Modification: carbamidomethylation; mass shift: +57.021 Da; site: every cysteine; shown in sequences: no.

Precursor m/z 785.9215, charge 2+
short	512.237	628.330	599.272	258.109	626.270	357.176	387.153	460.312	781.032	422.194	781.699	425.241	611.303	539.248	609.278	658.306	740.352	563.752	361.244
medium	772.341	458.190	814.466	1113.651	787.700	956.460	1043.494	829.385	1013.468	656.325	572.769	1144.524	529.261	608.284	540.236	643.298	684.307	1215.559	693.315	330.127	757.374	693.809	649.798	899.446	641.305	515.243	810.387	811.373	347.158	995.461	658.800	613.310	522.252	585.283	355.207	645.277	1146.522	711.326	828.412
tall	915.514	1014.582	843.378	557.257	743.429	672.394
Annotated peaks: nothing assigned
Sequences that fit: unknown
Observed mass: 1569.828 Da

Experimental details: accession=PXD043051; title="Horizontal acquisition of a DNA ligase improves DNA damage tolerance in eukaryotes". Source organism: Adineta vaga. The proteins underwent trypsin digestion. The measurements were made on timsTOF Pro.